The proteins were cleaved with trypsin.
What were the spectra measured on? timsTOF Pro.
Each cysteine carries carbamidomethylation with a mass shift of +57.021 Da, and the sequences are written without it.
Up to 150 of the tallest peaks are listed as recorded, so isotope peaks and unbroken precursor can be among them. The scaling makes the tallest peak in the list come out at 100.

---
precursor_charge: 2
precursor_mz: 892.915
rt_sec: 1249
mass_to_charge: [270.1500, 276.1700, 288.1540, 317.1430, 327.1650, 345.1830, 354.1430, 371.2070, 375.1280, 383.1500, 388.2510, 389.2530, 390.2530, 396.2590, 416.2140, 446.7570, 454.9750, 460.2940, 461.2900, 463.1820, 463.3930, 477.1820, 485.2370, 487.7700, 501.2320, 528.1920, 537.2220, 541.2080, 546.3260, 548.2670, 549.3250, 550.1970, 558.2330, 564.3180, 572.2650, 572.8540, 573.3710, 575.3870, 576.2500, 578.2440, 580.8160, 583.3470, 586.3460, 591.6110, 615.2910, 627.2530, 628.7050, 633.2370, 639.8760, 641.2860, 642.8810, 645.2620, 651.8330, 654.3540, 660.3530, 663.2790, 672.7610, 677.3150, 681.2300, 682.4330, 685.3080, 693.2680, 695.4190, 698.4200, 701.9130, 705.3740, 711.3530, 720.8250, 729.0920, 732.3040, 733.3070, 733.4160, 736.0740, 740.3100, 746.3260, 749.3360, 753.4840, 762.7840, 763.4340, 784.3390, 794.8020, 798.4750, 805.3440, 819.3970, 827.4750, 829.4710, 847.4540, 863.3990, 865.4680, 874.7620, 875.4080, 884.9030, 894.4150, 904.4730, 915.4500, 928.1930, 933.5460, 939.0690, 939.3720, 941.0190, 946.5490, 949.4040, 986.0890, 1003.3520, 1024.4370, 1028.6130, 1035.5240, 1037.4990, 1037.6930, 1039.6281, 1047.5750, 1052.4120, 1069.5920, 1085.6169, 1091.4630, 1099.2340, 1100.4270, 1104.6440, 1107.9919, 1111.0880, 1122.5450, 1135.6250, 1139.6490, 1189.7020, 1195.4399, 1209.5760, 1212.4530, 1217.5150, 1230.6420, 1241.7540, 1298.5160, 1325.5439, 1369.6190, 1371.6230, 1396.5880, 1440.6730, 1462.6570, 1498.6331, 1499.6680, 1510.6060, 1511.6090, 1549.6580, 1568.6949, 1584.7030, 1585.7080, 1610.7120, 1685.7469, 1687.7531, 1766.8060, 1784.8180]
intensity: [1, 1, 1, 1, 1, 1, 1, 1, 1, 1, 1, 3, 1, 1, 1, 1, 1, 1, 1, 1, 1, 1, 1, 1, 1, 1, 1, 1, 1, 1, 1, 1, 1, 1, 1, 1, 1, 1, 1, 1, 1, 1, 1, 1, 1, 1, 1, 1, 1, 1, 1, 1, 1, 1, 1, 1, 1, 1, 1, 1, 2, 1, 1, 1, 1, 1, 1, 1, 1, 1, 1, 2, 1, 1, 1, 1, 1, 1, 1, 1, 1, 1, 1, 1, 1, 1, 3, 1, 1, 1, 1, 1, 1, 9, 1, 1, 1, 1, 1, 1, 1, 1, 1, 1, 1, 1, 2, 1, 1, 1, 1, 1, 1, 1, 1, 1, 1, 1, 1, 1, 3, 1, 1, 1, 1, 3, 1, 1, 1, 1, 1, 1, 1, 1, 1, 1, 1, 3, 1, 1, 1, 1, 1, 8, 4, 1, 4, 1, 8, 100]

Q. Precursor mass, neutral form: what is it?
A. A neutral mass of 1783.815 Da follows from (m/z − 1.00728) × 2.

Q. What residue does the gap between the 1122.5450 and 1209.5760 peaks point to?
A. For a gap of 87.0310, the match is serine (S), with residue mass 87.0320.

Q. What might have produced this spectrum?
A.
1) VTSGACSSMGNCLAITR - 99%

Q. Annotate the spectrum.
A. 276.1700: y(2)+, 389.2530: y(3)+, 460.2940: y(4)+, 573.3710: y(5)+, 733.4160: y(6)+, 847.4540: y(7)+, 904.4730: y(8)+, 1035.5240: y(9)+, 1122.5450: y(10)+, 1209.5760: y(11)+, 1369.6190: y(12)+, 685.3080: y(12)++, 1440.6730: y(13)+, 720.8250: y(13)++, 749.3360: y(14)++, 1584.7030: y(15)+, 1685.7469: y(16)+, 288.1540: b(3)+, 345.1830: b(4)+, 416.2140: b(5)+, 576.2500: b(6)+, 663.2790: b(7)+, 1052.4120: b(11)+, 1212.4530: b(12)+, 1325.5439: b(13)+, 1396.5880: b(14)+, 1610.7120: b(16)+, 784.3390: y(15)-NH3++, 270.1500: b(3)-H2O+, 327.1650: b(4)-H2O+, 558.2330: b(6)-H2O+, 645.2620: b(7)-H2O+, 732.3040: b(8)-H2O+, 1195.4399: b(12)-NH3+, 1784.8180: prec+, 390.2530: y(3)+ M+1, 733.3070: b(8)-H2O+ M+1, 1585.7080: y(15)+ M+1

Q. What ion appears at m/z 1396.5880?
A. Identity of m/z 1396.5880: b(14)+ - the first 14 residues (VTSGACSSMGNCLA), charge 1+.

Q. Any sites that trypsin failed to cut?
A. No missed cleavages.

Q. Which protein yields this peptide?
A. Tyrosinase copper-binding domain-containing protein (L914_12258, W2GGF7), residues 138 to 154; it is shared, with other genes numbering 1.

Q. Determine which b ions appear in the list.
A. b3, b4, b5, b6, b7, b11, b12, b13, b14 and b16.